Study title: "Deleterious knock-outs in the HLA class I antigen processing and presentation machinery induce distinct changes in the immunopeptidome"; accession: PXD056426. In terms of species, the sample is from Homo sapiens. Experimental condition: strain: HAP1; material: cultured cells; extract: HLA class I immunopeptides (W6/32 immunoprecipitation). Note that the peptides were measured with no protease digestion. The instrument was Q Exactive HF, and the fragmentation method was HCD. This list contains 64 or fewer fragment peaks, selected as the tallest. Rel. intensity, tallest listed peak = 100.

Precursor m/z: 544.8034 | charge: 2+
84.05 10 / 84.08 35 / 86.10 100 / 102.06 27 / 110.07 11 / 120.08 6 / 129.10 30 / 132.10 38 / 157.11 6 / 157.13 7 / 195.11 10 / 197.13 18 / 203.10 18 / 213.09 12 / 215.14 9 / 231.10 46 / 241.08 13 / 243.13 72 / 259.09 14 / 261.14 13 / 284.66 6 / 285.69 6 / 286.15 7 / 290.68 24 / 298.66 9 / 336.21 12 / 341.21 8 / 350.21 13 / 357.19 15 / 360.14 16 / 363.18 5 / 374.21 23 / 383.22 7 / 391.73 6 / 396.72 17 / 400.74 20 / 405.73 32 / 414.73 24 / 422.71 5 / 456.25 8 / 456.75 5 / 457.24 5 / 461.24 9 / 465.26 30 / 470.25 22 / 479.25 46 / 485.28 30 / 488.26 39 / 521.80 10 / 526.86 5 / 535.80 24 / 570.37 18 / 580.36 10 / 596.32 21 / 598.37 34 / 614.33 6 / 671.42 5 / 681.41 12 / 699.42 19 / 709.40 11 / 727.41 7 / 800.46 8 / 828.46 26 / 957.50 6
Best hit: REAKITEEL (0.99)
Precursor mass error: +4.5 ppm
Share of listed intensity explained: 71%
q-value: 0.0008
Protein match: Vacuolar protein sorting-associated protein 72 homolog (VPS72, Q15906)
Measured neutral mass: 1087.592 Da
Identified fragments:
y1: 132.10
y2: 261.14
b2: 286.15
b3: 357.19
b4: 485.28
b5: 598.37
b6: 699.42
b6(2+): 350.21
b7: 828.46
b7(2+): 414.73
b8: 957.50
b8(2+): 479.25
y2-18: 243.13
b5-18: 580.36
b5-18(2+): 290.68
b6-18: 681.41
b6-18(2+): 341.21
b7-18(2+): 405.73
b8-18(2+): 470.25
a5: 570.37
a6: 671.42
a7: 800.46
precursor-18(2+): 535.80
IT-18 internal: 197.13
TE-28 internal: 203.10
TE-18 internal: 213.09
IT internal: 215.14
TE internal: 231.10
EE-18 internal: 241.08
EE internal: 259.09
TEE internal: 360.14
immonium E-18: 84.05
immonium K-17: 84.08
immonium L/I: 86.10
immonium E: 102.06